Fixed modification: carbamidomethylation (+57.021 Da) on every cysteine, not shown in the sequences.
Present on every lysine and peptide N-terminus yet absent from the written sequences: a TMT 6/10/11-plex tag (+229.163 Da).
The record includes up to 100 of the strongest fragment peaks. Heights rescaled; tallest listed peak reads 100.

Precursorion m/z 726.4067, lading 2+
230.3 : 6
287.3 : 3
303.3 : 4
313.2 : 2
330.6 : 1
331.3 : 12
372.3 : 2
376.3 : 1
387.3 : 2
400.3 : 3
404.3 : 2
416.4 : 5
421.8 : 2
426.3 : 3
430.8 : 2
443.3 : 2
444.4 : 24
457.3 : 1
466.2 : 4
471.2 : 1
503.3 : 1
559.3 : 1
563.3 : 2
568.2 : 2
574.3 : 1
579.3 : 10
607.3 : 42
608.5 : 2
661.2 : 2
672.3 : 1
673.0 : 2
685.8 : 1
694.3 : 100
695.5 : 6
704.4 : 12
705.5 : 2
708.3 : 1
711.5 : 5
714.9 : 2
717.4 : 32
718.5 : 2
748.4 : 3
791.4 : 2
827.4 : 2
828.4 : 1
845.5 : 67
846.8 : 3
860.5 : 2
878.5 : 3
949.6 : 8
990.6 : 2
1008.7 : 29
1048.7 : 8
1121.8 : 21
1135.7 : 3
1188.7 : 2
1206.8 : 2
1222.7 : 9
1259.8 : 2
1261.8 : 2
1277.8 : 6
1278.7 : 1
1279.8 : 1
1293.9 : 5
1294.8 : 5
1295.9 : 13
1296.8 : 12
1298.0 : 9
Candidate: TLYPSSAVSAAR
Confidence in the match: near certain, 99%
Calculated mass: 1450.7983 Da
Bond coverage: 10 of 11
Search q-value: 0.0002
Organism: Paratrimastix pyriformis
Measured neutral mass: 1450.799 Da
Assignments: 748.4 y(8); 845.5 y(9); 1008.7 y(10); 1121.8 y(11); 331.3 b(1); 444.4 b(2); 607.3 b(3); 704.4 b(4); 878.5 b(6); 949.6 b(7); 1048.7 b(8); 1135.7 b(9); 1206.8 b(10); 1277.8 b(11); 426.3 b(2)-H2O; 860.5 b(6)-H2O; 303.3 a(1); 416.4 a(2); 579.3 a(3); 717.4 precursor-H2O^2; 608.5 b(3) 13C; 705.5 b(4) 13C; 1278.7 b(11) 13C

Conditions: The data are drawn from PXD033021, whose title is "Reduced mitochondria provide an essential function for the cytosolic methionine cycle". Derived from Paratrimastix pyriformis. Experimental condition: material: cells; tmt channels: differential centrifugation subcellular fractions (LOPIT). Protease used: trypsin. Acquisition: CID on Orbitrap Fusion. Low-resolution MS/MS; allow 0.5 m/z on fragment masses.